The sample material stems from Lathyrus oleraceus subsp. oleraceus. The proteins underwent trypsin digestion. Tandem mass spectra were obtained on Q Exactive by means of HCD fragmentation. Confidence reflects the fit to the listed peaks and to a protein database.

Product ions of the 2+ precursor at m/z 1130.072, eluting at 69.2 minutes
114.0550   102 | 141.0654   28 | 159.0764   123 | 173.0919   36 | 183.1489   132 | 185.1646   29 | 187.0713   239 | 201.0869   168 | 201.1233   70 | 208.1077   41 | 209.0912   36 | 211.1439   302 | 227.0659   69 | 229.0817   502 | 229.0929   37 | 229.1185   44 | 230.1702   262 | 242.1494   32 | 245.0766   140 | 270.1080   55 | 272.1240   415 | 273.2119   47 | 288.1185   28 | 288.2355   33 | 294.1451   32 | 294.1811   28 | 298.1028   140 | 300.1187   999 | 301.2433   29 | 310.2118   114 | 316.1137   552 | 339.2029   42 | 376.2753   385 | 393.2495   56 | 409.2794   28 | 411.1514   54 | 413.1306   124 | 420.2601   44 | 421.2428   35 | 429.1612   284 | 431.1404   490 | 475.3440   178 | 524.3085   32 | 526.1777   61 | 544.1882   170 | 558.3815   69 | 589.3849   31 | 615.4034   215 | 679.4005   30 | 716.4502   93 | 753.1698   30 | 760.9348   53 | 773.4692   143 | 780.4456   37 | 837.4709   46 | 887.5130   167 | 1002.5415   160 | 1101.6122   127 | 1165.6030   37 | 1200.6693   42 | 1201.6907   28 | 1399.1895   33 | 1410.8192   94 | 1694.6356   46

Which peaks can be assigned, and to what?
y1 +K[+229.1629] at 376.2753, y2 +V at 475.3440, y4 +GM[+15.9949] at 679.4005, y5 +T at 780.4456, y6 +G at 837.4709, y9 +VDN at 1165.6030, b1 +[+42.0106]-A at 114.0550, b2 +D at 229.0817, b3 +A at 300.1187, b4 +E at 429.1612, b5 +D at 544.1882, y3-CH4SO at 558.3815, y4-CH4SO at 615.4034, y5-CH4SO at 716.4502, y6-CH4SO at 773.4692, y7-CH4SO at 887.5130, y8-CH4SO at 1002.5415, y9-CH4SO at 1101.6122, y12-CH4SO at 1410.8192, b4-H2O at 411.1514, b5-H2O at 526.1777, a2 at 201.0869, a3 at 272.1240, internal GT-H2O at 141.0654, internal GT at 159.0764, internal PL-CO at 183.1489, internal DA at 187.0713, internal DI-CO at 201.1233, internal PL at 211.1439, internal ED-H2O at 227.0659, internal DI at 229.1185, internal IQ at 242.1494, internal ED at 245.0766, internal DAE-H2O at 298.1028, internal PLV at 310.2118, internal DAE at 316.1137, internal IQP at 339.2029, internal PLVV at 409.2794, internal DAED at 431.1404, internal PLVVD at 524.3085, intact tag at 230.1702

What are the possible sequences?
[+42.0106]-ADAEDIQPLVVDNGTGM[+15.9949]VK[+229.1629] [very strong, 99%]

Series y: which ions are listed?
y1, y2, y4, y5, y6 and y9.